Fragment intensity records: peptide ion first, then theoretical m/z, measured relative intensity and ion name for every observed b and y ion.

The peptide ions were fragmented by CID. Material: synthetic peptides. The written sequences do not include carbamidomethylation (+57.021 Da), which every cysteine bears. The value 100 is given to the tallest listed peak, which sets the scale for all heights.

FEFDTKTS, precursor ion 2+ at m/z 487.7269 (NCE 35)
207.098 3 y2
277.118 62 b2
335.193 2 y3
349.671 1 y6(2+)
384.682 1 b6(2+)
424.187 6 b3
435.206 5 b7(2+)
436.240 11 y4
539.214 5 b4
551.267 13 y5
640.261 3 b5
698.336 100 y6
768.356 8 b6
827.378 3 y7
869.404 5 b7

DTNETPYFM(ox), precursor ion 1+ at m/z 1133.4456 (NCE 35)
476.185 2 y3
561.215 2 b5
573.238 100 y4
674.285 12 y5
803.328 8 y6
821.331 7 b7
917.371 2 y7
968.400 24 b8

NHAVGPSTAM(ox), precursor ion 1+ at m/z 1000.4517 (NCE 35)
323.146 7 b3
338.138 2 y3
422.215 19 b4
479.236 12 b5
522.223 32 y5
576.289 3 b6
579.244 100 y6
663.321 4 b7
678.313 43 y7
749.350 42 y8
764.369 11 b8
835.406 51 b9
886.409 17 y9

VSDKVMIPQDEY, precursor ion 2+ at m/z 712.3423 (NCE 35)
529.298 2 b5
621.805 5 b11(2+)
651.262 100 y5
660.339 10 b6
764.346 10 y6
773.423 41 b7
895.387 1 y7
998.534 2 b9
1113.561 2 b10

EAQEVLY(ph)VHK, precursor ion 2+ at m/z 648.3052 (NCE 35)
284.172 5 y2
329.146 5 b3
383.240 11 y3
419.715 1 y6(2+)
458.188 9 b4
484.236 2 y7(2+)
548.265 12 y8(2+)
557.257 15 b5
575.252 1 b9(2+)
583.784 5 y9(2+)
626.270 56 y4
670.341 7 b6
739.354 100 y5
838.422 43 y6
913.370 6 b7
967.465 19 y7
1012.439 3 b8
1149.498 6 b9

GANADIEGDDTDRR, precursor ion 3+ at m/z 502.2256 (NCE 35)
166.114 2 y2(2+)
175.119 3 y1
243.109 3 b3
274.151 2 y4(2+)
314.146 5 b4
331.220 3 y2
389.178 6 y6(2+)
417.689 8 y7(2+)
429.173 3 b5
446.247 1 y3
482.210 18 y8(2+)
538.752 14 y9(2+)
542.257 2 b6
547.295 1 y4
596.265 27 y10(2+)
631.784 37 y11(2+)
671.299 2 b7
688.805 100 y12(2+)

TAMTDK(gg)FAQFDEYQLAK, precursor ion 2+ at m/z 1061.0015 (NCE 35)
331.234 10 y3
405.180 3 b4
459.293 16 y4
520.207 7 b5
554.758 1 b9(2+)
571.280 1 y9(2+)
622.356 22 y5
750.327 2 b12(2+)
751.398 33 y6
762.345 25 b6
801.402 16 y12(2+)
831.859 2 b13(2+)
858.915 9 y13(2+)
866.425 53 y7
895.888 3 b14(2+)
909.413 89 b7
952.430 10 b15(2+)
974.959 42 y15(2+)
980.451 47 b8
987.949 9 b16(2+)
1010.478 9 y16(2+)
1013.494 87 y8
1108.509 24 b9
1141.552 59 y9
1212.589 100 y10
1255.578 21 b10
1359.658 75 y11
1370.604 17 b11
1499.647 11 b12
1601.796 22 y12
1662.710 9 b13
1716.823 7 y13
1790.769 10 b14
1817.870 1 y14
1903.853 8 b15
1974.890 5 b16

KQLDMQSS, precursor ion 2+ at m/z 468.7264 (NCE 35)
193.082 31 y2
257.161 4 b2
321.140 11 y3
370.245 22 b3
372.689 9 b6(2+)
416.205 100 b7(2+)
452.181 34 y4
485.272 14 b4
567.208 18 y5
616.312 21 b5
680.292 7 y6
744.371 84 b6
808.351 3 y7
831.403 28 b7

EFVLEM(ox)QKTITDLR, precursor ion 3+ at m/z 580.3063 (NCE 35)
252.642 2 y4(2+)
277.118 5 b2
288.203 21 y2
359.708 8 y6(2+)
376.187 3 b3
403.230 8 y3
423.756 5 y7(2+)
487.785 14 y8(2+)
489.271 17 b4
504.278 82 y4
511.255 3 b8(2+)
561.779 64 b9(2+)
617.362 32 y5
618.313 14 b5
625.824 100 y10(2+)
668.844 2 b11(2+)
682.366 91 y11(2+)
718.409 18 y6
726.358 15 b12(2+)
731.900 40 y12(2+)
805.435 2 y13(2+)

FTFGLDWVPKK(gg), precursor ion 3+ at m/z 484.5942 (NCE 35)
195.129 1 y2(2+)
243.655 17 y3(2+)
249.123 17 b2
261.156 19 y1
293.190 4 y4(2+)
386.229 6 y5(2+)
389.251 11 y2
396.192 2 b3
443.743 4 y6(2+)
453.213 4 b4
486.303 3 y3
500.285 4 y7(2+)
528.795 12 y8(2+)
566.297 5 b5
585.372 9 y4
596.313 2 b10(2+)
602.330 100 y9(2+)
652.854 8 y10(2+)
681.324 4 b6
771.451 3 y5
867.404 16 b7
966.472 2 b8